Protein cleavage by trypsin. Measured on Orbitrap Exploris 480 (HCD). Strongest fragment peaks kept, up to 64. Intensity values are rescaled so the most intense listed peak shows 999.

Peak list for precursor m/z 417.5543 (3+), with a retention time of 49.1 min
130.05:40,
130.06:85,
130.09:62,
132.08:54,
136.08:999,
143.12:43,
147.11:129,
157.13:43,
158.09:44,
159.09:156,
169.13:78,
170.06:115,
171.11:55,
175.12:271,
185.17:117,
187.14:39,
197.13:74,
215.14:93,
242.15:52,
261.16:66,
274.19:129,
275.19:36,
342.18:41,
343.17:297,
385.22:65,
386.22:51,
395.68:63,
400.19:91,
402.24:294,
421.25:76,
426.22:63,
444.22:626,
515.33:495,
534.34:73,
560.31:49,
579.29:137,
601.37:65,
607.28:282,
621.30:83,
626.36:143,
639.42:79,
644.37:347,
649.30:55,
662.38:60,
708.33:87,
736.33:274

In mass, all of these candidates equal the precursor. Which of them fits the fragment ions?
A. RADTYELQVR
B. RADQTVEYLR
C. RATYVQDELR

Option A, RADTYELQVR. Matching b and y ions: 9 for A, 2 for B and 1 for C.

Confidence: very strong, 99%
Peak identities:
- 136.08: Imm-Y
- 158.09: y1-17
- 175.12: y1
- 274.19: y2
- 343.17: b3
- 385.22: y3-17
- 402.24: y3
- 444.22: b4
- 515.33: y4
- 579.29: a5
- 607.28: b5
- 626.36: y5-18
- 644.37: y5
- 708.33: a6
- 736.33: b6